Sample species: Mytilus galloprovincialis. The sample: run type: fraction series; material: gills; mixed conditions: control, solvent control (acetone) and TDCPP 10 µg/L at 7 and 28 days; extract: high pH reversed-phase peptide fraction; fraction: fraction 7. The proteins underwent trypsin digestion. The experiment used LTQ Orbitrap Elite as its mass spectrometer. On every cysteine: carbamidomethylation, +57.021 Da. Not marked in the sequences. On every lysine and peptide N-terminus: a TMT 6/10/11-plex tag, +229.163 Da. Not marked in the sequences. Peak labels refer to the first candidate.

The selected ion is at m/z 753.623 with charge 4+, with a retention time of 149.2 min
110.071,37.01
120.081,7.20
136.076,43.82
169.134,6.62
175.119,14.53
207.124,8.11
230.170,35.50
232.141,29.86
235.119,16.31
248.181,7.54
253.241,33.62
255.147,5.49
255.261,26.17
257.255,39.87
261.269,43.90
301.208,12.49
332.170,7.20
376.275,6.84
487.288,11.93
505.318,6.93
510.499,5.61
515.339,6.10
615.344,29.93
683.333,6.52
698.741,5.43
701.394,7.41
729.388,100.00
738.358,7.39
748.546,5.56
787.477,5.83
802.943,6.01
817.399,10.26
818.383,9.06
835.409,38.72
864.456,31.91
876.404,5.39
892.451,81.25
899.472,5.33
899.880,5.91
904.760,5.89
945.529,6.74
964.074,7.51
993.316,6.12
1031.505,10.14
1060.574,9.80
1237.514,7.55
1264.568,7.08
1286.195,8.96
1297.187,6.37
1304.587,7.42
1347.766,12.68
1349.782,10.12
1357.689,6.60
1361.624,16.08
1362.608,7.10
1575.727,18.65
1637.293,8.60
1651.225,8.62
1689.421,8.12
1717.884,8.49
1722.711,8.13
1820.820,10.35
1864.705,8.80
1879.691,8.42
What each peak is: 175.119 y1, 232.141 y2, 738.358 y6, 835.409 y7, 301.208 b1, 487.288 b2, 615.344 b3, 729.388 b4, 892.451 b5, 817.399 y7-H2O, 818.383 y7-NH3, 1031.505 y9-NH3, 1575.727 y14-NH3, 701.394 a4, 864.456 a5, 207.124 PH-CO internal, 235.119 PH internal, 332.170 PPH internal, 110.071 imm(H), 120.081 imm(F), 136.076 imm(Y), 230.170 cleaved tag
Suggested sequence: AWQNYPVPPHPGQFDGRPPFFDGR
Confidence in the match: 90%
Modifications: only the fixed ones | Elemental formula: C139[13C]4H196N37[15N]O35 | Calculated monoisotopic mass: 3010.4830 Da | Intensity explained: 57% | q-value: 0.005 | Precursor neutral mass: 3010.463 Da